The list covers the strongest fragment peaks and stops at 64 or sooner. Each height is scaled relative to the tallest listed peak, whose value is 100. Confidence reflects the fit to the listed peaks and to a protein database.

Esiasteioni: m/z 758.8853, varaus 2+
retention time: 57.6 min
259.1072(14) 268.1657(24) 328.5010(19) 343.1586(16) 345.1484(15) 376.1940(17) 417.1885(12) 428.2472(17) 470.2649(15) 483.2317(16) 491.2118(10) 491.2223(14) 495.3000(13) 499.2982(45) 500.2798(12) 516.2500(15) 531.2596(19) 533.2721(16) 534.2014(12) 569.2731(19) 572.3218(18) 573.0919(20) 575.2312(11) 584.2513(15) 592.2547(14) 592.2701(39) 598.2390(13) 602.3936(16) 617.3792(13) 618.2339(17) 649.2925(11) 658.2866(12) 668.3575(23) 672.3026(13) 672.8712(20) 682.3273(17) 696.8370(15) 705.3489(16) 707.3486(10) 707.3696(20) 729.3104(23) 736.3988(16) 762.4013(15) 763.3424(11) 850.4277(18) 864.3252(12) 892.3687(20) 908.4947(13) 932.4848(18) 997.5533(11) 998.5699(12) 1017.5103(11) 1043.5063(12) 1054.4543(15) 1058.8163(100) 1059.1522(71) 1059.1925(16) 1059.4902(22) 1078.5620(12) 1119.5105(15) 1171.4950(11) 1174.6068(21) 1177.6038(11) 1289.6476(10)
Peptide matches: {"NLDLENLITDSNR": "near certain"}
Modified residues: none
Mass error: +2.1 ppm
Observed mass: 1515.756 Da
Explained peaks:
b3 343.1586
y3 376.1940
y4 491.2223
y9++ 531.2596
y5-NH3 575.2312
y5 592.2701
y6 705.3489
y8 932.4848
y9-H2O 1043.5063
y10 1174.6068
y11 1289.6476

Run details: This sample is of Homo sapiens origin. Recorded for this sample: strain: FreeStyle 293-F; material: cells; treatment: glucagon (1-29); dose: 1 µM; time: 10 min. Proteins were subjected to digestion with trypsin.